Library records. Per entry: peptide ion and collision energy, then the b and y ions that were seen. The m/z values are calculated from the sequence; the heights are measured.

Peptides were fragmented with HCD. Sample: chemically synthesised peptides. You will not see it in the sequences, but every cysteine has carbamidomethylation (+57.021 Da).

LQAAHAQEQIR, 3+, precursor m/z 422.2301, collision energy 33
175.119	453	y1
242.150	142	b2
288.203	60	y2
416.262	112	y3
441.233	759	y7 2+
476.752	195	y8 2+
512.270	405	y9 2+
545.304	194	y4
673.363	458	y5
744.400	999	y6
881.459	147	y7
952.496	148	y8

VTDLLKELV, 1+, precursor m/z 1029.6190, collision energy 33
118.086	8	y1
201.123	144	b2
231.170	17	y2
316.150	999	b3
360.213	9	y3
429.234	729	b4
488.308	379	y4
542.318	302	b5
601.392	83	y5
670.413	60	b6
714.476	19	y6
799.456	706	b7
912.540	223	b8
930.551	18	y8

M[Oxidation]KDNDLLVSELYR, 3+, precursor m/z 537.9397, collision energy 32
175.119	82	y1
276.138	27	b2
310.621	41	b5 2+
338.182	64	y2
367.163	40	b6 2+
383.708	8	y6 2+
391.165	18	b3
423.705	24	b7 2+
451.266	195	y3
505.208	15	b4
516.755	6	b9 2+
580.309	178	y4
620.234	297	b5
667.341	999	y5
733.319	422	b6
766.409	639	y6
846.403	254	b7
879.493	182	y7
945.471	7	b8

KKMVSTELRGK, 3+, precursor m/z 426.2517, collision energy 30
129.102	999	b2 2+
147.113	127	y1
204.134	30	y2
237.163	174	y4 2+
257.197	71	b2
301.685	72	y5 2+
338.197	20	b6 2+
352.208	159	y6 2+
360.235	109	y3
388.238	48	b3
395.725	172	y7 2+
445.259	126	y8 2+
473.319	521	y4
487.306	56	b4
510.779	411	y9 2+
565.821	80	b10 2+
574.338	62	b5
574.826	751	y10 2+
602.362	440	y5
675.386	34	b6
703.410	270	y6
790.442	522	y7
804.428	27	b7
889.510	197	y8
1020.551	115	y9

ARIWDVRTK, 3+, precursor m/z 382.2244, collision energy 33
147.113	176	y1
228.146	583	b2
248.160	106	y2
252.169	914	y4 2+
264.158	30	b4 2+
309.682	19	y5 2+
341.230	221	b3
371.206	44	b6 2+
404.262	381	y3
449.256	50	b7 2+
503.330	429	y4
527.309	106	b4
618.357	275	y5
642.336	999	b5
804.436	57	y6

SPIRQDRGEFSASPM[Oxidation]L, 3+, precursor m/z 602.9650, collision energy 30
132.102	98	y1
185.092	5	b2
279.137	43	y2
376.190	213	y3
427.236	7	b7 2+
463.222	19	y4
520.268	27	b9 2+
593.802	33	b10 2+
637.318	57	b11 2+
672.836	207	b12 2+
697.363	21	b6
716.352	999	b13 2+
764.879	26	b14 2+
838.396	184	b15 2+

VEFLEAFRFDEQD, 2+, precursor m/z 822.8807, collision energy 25
134.045	20	y1
229.118	999	b2
262.103	340	y2
376.187	915	b3
391.146	90	y3
489.271	238	b4
496.764	12	b8 2+
506.173	43	y4
618.313	180	b5
627.811	33	b10 2+
635.291	26	y10 2+
653.241	118	y5
689.350	163	b6
692.333	105	b11 2+
708.825	181	y11 2+
756.362	91	b12 2+
773.346	12	y12 2+
809.342	394	y6
836.419	81	b7
956.411	560	y7
992.520	298	b8
1027.448	728	y8
1139.588	150	b9
1156.491	926	y9
1254.615	231	b10
1269.575	354	y10
1383.658	318	b11
1416.643	340	y11
1545.686	21	y12

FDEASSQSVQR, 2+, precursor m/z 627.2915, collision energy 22
175.119	176	y1
263.103	611	b2
303.178	288	y2
392.145	489	b3
402.246	136	y3
463.182	544	b4
489.278	493	y4
496.244	317	y9 2+
550.214	208	b5
553.757	56	y10 2+
617.337	253	y5
637.246	51	b6
704.369	585	y6
765.305	93	b7
791.401	999	y7
852.337	54	b8
862.438	615	y8
951.405	42	b9
991.480	310	y9
1079.464	52	b10
1106.507	101	y10

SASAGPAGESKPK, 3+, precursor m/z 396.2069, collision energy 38
147.113	150	y1
159.076	999	b2
230.150	15	y4 2+
244.166	971	y2
246.108	75	b3
317.146	14	b4
323.182	30	y6 2+
358.701	21	y7 2+
372.261	110	y3
374.167	116	b5
407.227	330	y8 2+
435.738	104	y9 2+
459.293	327	y4
588.335	96	y5
645.357	673	y6
716.394	667	y7
813.446	96	y8
870.468	87	y9
941.505	12	y10

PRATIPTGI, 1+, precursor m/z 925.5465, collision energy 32
254.161	614	b2
325.198	121	b3
387.224	999	y4
426.246	384	b4
500.308	136	y5
539.330	804	b5
794.452	171	b8
828.494	102	y8

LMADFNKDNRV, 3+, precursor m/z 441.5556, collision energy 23
118.086	9	y1
245.132	61	b2
316.169	8	b3
316.180	8	y5 2+
373.201	14	y6 2+
388.230	67	y3
446.735	102	y7 2+
503.257	39	y4
504.249	81	y8 2+
539.767	999	y9 2+
605.288	686	y10 2+
631.352	26	y5
692.307	8	b6
745.395	28	y6
892.464	10	y7
1007.490	8	y8

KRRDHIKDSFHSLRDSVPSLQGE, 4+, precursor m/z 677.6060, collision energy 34
148.060	566	y1
205.082	759	y2
278.669	215	b4 2+
333.140	173	y3
347.199	45	b5 2+
441.304	36	b3
446.225	19	y4
467.788	77	b7 2+
474.257	100	b11 3+
503.267	37	b12 3+
525.302	800	b8 2+
556.331	109	b4
592.996	29	b14 3+
630.309	151	y6
631.338	208	b15 3+
642.352	71	b10 2+
660.349	400	b16 3+
672.345	34	y18 3+
693.372	913	b17 3+
710.881	43	b11 2+
725.723	186	b18 3+
754.733	999	b19 3+
792.428	524	b20 3+
835.114	278	b21 3+
951.471	81	y17 2+
1039.554	43	b17 2+

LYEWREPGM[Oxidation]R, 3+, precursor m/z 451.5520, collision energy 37
175.119	999	y1
238.618	25	y4 2+
277.155	156	b2
379.176	45	y3
381.190	51	y6 2+
474.229	514	y7 2+
476.229	364	y4
538.751	381	y8 2+
605.271	112	y5
620.282	256	y9 2+
1076.494	35	y8

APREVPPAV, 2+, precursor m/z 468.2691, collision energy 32
118.086	175	y1
169.097	87	b2
189.123	33	y2
277.158	69	b5 2+
286.176	135	y3
325.685	999	b6 2+
374.211	371	b7 2+
383.229	358	y4
409.730	168	b8 2+
454.241	89	b4
553.309	835	b5
650.362	149	b6
818.452	465	b8